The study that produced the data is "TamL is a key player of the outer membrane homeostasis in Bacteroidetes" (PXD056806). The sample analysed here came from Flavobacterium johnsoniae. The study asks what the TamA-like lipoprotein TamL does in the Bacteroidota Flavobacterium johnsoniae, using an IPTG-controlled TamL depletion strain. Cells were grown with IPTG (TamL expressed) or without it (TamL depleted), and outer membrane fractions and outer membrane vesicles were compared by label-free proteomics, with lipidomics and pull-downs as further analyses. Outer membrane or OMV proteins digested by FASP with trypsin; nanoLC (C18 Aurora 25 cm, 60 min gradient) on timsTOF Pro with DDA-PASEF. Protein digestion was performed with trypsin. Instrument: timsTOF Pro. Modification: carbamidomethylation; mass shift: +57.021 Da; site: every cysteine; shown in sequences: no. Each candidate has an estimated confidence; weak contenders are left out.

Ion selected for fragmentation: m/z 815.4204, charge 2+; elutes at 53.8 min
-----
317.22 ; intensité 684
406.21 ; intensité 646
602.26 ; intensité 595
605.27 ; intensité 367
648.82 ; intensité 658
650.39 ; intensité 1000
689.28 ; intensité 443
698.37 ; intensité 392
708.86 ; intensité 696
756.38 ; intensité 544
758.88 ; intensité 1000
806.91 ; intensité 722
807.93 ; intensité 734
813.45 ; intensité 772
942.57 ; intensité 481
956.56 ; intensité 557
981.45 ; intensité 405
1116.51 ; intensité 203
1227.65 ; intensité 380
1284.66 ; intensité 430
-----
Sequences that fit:
1) LTMGDGNKYFVSVAK [99%]
Chemical formula: C73H116N18O22S
Monoisotopic mass: 1628.8232 Da
Precursor mass error: +1.9 ppm
Share of listed intensity explained: 50%
Cleavages seen: 7 of 14
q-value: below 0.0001
Observed mass: 1628.826 Da
Fragment annotation:
| m/z | ion |
|---|---|
| 317.22 | y_3 |
| 605.27 | b_11-NH3^2 |
| 650.39 | y_6 |
| 689.28 | b_7 |
| 758.88 | y_14^2 |
| 806.91 | parent-NH3^2 |
| 813.45 | y_7 |
| 1227.65 | y_11 |
| 1284.66 | y_12 |